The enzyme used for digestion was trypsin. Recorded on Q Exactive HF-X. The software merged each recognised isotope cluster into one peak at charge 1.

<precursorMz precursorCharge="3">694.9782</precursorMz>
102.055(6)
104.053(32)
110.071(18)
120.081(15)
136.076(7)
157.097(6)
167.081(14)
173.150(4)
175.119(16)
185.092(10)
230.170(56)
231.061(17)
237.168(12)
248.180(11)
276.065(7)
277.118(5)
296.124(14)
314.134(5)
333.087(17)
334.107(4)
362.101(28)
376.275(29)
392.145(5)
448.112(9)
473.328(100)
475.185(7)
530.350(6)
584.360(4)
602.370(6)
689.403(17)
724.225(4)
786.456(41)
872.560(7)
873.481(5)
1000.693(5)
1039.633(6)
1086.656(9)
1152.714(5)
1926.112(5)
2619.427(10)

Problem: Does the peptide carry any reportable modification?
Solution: Yes, the following: carbamidomethylation on C8 and a TMT 6/10/11-plex tag on K16.

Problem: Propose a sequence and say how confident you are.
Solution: DDMIFEDC(+57.02)GDVPSEPK(+229.16)
Est. probability: 0.99

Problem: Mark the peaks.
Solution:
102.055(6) E immonium
104.053(32) M immonium
110.071(18) unassigned
120.081(15) F immonium
136.076(7) unassigned
157.097(6) int PS-CO
167.081(14) int PS-H2O
173.150(4) unassigned
175.119(16) unassigned
185.092(10) int PS
230.170(56) whole tag
231.061(17) b2
237.168(12) y2++
248.180(11) unassigned
276.065(7) int DC(+57.02)
277.118(5) int FE
296.124(14) int PSE-H2O
314.134(5) int PSE
333.087(17) int DC(+57.02)G
334.107(4) a3
362.101(28) b3
376.275(29) y1
392.145(5) int FED
448.112(9) int DC(+57.02)GD
473.328(100) y2
475.185(7) b4
530.350(6) unassigned
584.360(4) y3-H2O
602.370(6) y3
689.403(17) y4
724.225(4) unassigned
786.456(41) y5
872.560(7) unassigned
873.481(5) unassigned
1000.693(5) unassigned
1039.633(6) unassigned
1086.656(9) unassigned
1152.714(5) unassigned
1926.112(5) unassigned
2619.427(10) unassigned

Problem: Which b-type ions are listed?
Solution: b2, b3 and b4.